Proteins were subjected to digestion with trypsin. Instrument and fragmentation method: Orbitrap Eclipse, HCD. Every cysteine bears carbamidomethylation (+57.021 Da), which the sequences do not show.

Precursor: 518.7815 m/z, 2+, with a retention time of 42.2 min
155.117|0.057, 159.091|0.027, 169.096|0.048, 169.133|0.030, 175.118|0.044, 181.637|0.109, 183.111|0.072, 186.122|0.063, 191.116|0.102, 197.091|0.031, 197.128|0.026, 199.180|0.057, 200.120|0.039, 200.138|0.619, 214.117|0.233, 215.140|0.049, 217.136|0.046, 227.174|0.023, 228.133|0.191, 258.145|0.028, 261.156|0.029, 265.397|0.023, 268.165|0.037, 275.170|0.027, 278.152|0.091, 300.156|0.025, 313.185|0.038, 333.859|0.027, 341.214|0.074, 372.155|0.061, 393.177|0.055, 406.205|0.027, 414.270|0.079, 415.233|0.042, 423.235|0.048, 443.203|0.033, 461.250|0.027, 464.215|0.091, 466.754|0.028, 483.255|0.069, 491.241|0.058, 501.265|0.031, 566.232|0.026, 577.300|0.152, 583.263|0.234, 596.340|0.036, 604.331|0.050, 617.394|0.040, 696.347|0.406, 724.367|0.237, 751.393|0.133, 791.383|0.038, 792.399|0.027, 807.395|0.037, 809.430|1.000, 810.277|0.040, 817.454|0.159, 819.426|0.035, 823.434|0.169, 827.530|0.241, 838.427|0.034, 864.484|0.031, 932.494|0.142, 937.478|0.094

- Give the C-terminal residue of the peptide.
  Arginine, i.e. R.

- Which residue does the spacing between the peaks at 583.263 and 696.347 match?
  With a residue mass of 113.084, leucine or isoleucine (L/I) matches the gap of 113.084.

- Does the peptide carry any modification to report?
  None to report.

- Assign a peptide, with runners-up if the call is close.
  NILLCTFR (98%)

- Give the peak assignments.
  809.430 (y6), 200.138 (a2), 696.347 (y5), 583.263 (y4), 228.133 (b2), 341.214 (b3), 199.180 (IL-CO internal), 423.235 (y3), 175.118 (y1), 792.399 (y6-NH3), 406.205 (y3-NH3), 566.232 (y4-NH3), 227.174 (IL internal)